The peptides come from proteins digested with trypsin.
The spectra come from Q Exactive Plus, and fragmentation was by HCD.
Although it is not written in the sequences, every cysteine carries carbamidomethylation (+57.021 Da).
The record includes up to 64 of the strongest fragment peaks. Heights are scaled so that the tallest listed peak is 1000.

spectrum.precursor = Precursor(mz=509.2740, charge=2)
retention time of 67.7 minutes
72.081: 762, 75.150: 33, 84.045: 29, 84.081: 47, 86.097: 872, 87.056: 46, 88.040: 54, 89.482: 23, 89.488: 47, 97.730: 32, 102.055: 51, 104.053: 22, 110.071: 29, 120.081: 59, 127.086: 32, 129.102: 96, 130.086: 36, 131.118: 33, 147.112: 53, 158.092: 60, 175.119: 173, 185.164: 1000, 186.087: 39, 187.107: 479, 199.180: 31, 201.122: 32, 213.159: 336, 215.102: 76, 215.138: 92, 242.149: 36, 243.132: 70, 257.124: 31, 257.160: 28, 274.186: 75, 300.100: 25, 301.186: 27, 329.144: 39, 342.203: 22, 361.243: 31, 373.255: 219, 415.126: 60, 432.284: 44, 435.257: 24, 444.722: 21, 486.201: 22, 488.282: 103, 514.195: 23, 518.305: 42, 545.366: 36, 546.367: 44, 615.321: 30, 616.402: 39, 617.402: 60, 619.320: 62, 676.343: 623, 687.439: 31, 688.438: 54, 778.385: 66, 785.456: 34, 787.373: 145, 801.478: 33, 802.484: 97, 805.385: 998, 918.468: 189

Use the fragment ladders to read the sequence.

The 2+ precursor ion, m/z 509.2740, has neutral mass 1016.533 Da.

y ions in order from the C-terminus, measured from water plus a proton (19.018):
y1 175.119: +156.101 = R
y2 274.186: +99.067 = V
y3 373.255: +99.069 = V
y4 488.282: +115.027 = D
y5 619.320: +131.038 = M
y6 676.343: +57.023 = G
y7 805.385: +129.042 = E
y8 918.468: +113.083 = L/I
End of the y ladder to MH+: 99.07 = V

Reading the b ions from the N-terminus, with a proton (1.007) as the start:
b2 213.159: +212.152 = a mass that would fit L/I + V
b3 342.203: +129.044 = E

Match: VLEGMDVVR, calculated mass 1016.532 Da. The mass differences alone cannot distinguish L from I.

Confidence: 0.99
Interpreted peaks: 175.119 y(1), 274.186 y(2), 373.255 y(3), 488.282 y(4), 619.320 y(5), 676.343 y(6), 805.385 y(7), 918.468 y(8), 213.159 b(2), 342.203 b(3), 158.092 y(1)-NH3, 257.160 y(2)-NH3, 787.373 y(7)-H2O, 185.164 a(2), 187.107 DV-CO internal, 215.102 DV internal, 215.138 LE-CO internal, 243.132 LE internal, 72.081 immonium V, 84.045 immonium E-H2O, 86.097 immonium L/I, 88.040 immonium D, 102.055 immonium E, 104.053 immonium M